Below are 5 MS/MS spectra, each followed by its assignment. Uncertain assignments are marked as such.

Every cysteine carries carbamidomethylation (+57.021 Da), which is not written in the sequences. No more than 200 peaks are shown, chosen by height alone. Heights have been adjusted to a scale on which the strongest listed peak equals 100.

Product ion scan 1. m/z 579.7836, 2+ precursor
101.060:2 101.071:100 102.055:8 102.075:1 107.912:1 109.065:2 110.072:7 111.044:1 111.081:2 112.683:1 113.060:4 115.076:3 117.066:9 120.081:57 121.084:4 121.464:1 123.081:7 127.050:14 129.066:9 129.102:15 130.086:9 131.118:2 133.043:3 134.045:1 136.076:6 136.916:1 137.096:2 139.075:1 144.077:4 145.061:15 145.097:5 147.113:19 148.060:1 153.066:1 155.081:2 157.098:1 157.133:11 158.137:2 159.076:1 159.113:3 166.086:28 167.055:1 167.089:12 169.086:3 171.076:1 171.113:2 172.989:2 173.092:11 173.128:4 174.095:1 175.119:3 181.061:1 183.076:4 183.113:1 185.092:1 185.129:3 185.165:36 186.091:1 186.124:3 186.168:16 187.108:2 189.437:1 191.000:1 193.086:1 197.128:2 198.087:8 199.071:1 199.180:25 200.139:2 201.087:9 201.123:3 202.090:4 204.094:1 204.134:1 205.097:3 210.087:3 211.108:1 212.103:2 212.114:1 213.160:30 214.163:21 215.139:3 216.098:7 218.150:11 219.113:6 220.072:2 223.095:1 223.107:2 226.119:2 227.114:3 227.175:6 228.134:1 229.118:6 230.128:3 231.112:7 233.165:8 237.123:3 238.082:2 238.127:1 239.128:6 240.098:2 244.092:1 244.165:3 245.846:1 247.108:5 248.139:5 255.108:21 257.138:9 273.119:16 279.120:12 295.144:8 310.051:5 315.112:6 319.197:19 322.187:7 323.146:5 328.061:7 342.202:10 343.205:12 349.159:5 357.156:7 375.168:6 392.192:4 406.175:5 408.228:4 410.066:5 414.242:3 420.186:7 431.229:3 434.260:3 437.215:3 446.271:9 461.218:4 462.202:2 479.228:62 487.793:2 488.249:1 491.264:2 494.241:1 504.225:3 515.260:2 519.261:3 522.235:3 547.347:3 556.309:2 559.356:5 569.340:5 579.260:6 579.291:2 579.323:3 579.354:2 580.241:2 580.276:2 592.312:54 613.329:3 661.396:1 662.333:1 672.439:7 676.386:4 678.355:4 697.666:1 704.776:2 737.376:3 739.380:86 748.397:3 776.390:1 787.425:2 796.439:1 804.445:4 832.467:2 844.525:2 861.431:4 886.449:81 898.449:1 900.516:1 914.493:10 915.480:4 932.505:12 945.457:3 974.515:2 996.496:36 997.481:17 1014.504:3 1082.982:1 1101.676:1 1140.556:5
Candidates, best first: {"GSQFFICTAK": "very high, 99%"}
Theoretical neutral mass: 1157.5539 Da; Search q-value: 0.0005
What each peak is: 147.113 is y1 | 218.150 is y2 | 319.197 is y3 | 479.228 is y4 | 592.312 is y5 | 739.380 is y6 | 886.449 is y7 | 1014.504 is y8 | 145.061 is b2 | 273.119 is b3 | 420.186 is b4 | 129.102 is y1-H2O | 130.086 is y1-NH3 | 200.139 is y2-H2O | 201.123 is y2-NH3 | 461.218 is y4-H2O | 462.202 is y4-NH3 | 996.496 is y8-H2O | 997.481 is y8-NH3 | 127.050 is b2-H2O | 255.108 is b3-H2O | 662.333 is b6-H2O | 117.066 is a2 | 392.192 is a4 | 145.097 is int. TA-CO | 155.081 is int. TA-H2O | 173.092 is int. TA | 198.087 is int. SQ-H2O | 216.098 is int. SQ | 295.144 is int. FF | 375.168 is int. ICT | 408.228 is int. FFI | 522.235 is int. FICT | 101.071 is immonium Q | 120.081 is immonium F | 133.043 is immonium C(cam) | 102.075 is immonium Q 13C | 121.084 is immonium F 13C | 174.095 is int. TA 13C

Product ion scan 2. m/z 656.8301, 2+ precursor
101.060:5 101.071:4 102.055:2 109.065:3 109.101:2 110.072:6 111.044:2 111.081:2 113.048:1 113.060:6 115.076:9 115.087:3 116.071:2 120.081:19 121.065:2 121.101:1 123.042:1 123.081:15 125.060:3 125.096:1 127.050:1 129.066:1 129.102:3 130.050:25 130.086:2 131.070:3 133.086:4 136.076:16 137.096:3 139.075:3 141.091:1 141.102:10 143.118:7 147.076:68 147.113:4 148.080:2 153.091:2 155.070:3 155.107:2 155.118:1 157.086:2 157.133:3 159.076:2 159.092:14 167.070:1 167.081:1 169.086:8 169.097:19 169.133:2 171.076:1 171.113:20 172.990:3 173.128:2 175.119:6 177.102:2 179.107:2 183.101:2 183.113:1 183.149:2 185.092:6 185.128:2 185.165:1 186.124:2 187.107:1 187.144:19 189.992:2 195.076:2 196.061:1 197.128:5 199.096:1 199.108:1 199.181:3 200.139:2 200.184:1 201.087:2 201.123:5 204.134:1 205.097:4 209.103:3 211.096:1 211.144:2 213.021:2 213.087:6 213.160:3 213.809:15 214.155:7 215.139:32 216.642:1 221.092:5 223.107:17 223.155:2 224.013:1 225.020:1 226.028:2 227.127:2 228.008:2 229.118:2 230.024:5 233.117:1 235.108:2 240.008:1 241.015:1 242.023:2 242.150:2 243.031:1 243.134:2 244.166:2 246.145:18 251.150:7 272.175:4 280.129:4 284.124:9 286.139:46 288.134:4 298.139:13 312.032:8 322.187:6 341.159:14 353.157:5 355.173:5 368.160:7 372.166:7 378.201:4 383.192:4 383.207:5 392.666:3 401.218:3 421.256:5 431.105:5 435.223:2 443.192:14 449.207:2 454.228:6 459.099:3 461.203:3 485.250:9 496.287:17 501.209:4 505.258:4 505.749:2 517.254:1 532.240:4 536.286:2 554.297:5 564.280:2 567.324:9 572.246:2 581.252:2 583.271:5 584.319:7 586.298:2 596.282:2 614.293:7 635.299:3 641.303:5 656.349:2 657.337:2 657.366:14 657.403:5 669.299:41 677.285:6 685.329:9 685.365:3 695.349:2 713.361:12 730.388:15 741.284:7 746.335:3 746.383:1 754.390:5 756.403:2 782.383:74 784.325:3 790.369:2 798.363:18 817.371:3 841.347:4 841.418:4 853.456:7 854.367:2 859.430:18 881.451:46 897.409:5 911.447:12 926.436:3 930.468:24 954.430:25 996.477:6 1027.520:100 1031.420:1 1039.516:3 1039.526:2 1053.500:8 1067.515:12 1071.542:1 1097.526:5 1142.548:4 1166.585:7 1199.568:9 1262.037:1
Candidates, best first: {"LGDPAEYAHLVQ": "very high, 99%"}
Theoretical neutral mass: 1311.6459 Da; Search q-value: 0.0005
What each peak is: 147.076 is y1 | 246.145 is y2 | 496.287 is y4 | 567.324 is y5 | 730.388 is y6 | 859.430 is y7 | 930.468 is y8 | 1027.520 is y9 | 1142.548 is y10 | 1199.568 is y11 | 171.113 is b2 | 286.139 is b3 | 383.192 is b4 | 454.228 is b5 | 583.271 is b6 | 746.335 is b7 | 817.371 is b8 | 954.430 is b9 | 1067.515 is b10 | 1166.585 is b11 | 129.066 is y1-H2O | 130.050 is y1-NH3 | 229.118 is y2-NH3 | 713.361 is y6-NH3 | 841.418 is y7-H2O | 505.258 is y9-H2O 2+ | 505.749 is y9-NH3 2+ | 143.118 is a2 | 926.436 is a9 | 1039.516 is a10 | 141.102 is int. PA-CO | 169.097 is int. PA | 185.092 is int. DP-CO | 185.165 is int. LV-CO | 201.087 is int. AE | 209.103 is int. AH | 213.087 is int. DP | 213.160 is int. LV | 223.155 is int. HL-CO | 235.108 is int. YA | 251.150 is int. HL | 280.129 is int. PAE-H2O | 284.124 is int. DPA | 298.139 is int. PAE | 322.187 is int. AHL | 372.166 is int. YAH | 421.256 is int. AHLV | 461.203 is int. PAEY | 485.250 is int. YAHL | 501.209 is int. EYAH | 532.240 is int. PAEYA | 669.299 is int. PAEYAH | 101.071 is immonium Q | 102.055 is immonium E | 110.072 is immonium H | 136.076 is immonium Y | 148.080 is y1 13C

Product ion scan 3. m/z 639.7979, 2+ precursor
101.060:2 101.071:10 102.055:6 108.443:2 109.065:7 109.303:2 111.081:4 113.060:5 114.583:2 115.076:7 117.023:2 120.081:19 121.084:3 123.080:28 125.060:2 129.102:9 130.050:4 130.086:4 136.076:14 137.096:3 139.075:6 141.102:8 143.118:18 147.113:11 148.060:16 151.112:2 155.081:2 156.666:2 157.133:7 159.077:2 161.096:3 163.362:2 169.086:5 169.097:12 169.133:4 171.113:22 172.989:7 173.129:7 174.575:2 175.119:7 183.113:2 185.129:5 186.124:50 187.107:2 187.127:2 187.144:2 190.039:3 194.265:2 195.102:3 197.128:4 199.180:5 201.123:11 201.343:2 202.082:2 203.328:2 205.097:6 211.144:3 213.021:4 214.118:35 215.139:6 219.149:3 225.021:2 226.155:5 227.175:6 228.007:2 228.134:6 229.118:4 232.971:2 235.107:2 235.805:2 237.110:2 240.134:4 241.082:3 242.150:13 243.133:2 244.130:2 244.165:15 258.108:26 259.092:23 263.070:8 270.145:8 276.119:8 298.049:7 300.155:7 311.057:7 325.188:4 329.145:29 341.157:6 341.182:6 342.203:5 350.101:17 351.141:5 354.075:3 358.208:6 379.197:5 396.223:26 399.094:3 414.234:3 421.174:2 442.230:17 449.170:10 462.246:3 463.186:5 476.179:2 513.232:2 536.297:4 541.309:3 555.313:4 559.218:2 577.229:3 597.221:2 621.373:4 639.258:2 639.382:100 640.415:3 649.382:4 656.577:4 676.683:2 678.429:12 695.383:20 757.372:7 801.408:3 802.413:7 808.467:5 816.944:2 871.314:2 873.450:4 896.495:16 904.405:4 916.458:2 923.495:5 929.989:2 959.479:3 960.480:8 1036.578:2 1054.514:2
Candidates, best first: {"NVDLLSDM[+15.9949]VQE": "very high, 99%"}
Theoretical neutral mass: 1277.5809 Da; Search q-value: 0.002
What each peak is: 148.060 is y1 | 276.119 is y2 | 214.118 is b2 | 329.145 is b3 | 442.230 is b4 | 555.313 is b5 | 757.372 is b7 | 904.405 is b8 | 130.050 is y1-H2O | 258.108 is y2-H2O | 259.092 is y2-NH3 | 186.124 is a2 | 414.234 is a4 | 342.203 is int. DLL | 350.101 is int. SDM[+15.9949] | 449.170 is int. SDM[+15.9949]V | 463.186 is int. LSDM[+15.9949] | 101.071 is immonium Q | 102.055 is immonium E | 187.127 is a2 13C

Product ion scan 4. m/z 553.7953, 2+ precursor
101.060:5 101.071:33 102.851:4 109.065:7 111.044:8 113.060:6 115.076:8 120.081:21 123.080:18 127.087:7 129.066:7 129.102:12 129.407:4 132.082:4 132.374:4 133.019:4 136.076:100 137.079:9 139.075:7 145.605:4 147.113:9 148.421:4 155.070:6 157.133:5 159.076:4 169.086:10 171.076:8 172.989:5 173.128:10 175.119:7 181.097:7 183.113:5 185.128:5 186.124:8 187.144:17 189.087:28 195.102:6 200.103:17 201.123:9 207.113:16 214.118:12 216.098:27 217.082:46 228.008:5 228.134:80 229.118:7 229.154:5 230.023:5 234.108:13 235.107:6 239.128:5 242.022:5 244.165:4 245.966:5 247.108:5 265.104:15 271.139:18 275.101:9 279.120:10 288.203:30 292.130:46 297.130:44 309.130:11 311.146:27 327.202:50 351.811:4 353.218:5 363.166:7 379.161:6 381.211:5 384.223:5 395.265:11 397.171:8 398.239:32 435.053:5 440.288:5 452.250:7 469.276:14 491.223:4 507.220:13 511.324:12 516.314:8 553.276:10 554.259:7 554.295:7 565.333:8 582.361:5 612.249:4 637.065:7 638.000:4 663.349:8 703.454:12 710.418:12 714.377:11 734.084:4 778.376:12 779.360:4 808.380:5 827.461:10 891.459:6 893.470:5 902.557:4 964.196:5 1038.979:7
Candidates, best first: {"INVLAAQYQS": "very high, 99%"}
Theoretical neutral mass: 1105.5768 Da; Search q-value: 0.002
What each peak is: 234.108 is y2 | 397.171 is y3 | 228.134 is b2 | 327.202 is b3 | 440.288 is b4 | 511.324 is b5 | 582.361 is b6 | 710.418 is b7 | 216.098 is y2-H2O | 217.082 is y2-NH3 | 379.161 is y3-H2O | 507.220 is y4-H2O | 565.333 is b6-NH3 | 271.139 is int. AAQ | 363.166 is int. AQY | 384.223 is int. LAAQ | 398.239 is int. NVLA | 491.223 is int. AQYQ | 101.071 is immonium Q | 136.076 is immonium Y | 137.079 is immonium Y 13C

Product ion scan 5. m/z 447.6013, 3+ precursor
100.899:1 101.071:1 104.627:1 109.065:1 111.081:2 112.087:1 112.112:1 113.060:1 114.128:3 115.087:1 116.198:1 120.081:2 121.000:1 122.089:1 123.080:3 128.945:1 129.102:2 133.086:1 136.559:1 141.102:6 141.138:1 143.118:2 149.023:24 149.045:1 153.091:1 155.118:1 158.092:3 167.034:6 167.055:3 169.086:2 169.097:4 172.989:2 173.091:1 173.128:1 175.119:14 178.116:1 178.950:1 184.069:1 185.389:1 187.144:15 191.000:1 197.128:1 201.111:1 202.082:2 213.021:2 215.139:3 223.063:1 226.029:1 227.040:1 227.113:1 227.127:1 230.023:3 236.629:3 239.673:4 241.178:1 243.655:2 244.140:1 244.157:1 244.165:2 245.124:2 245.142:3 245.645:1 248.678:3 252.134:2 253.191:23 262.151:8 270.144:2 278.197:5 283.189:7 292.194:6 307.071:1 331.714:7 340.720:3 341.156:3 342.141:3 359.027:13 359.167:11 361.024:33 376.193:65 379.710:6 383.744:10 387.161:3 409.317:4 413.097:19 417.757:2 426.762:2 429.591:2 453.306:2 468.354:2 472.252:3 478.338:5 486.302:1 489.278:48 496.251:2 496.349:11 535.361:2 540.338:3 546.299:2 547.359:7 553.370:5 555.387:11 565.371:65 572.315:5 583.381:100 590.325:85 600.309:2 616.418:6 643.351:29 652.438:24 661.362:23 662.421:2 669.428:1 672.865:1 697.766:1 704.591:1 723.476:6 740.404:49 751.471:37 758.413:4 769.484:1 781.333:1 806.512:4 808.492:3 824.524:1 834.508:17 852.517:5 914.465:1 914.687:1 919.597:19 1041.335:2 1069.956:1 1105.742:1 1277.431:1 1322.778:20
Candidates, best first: not identified

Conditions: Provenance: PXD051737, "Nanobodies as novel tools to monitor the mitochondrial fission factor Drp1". The sample is from Homo sapiens. Cleaved with trypsin. Source instrument: Q Exactive HF. The peak lists were processed by MaxQuant, which moves fragments of known charge to their 1+ m/z.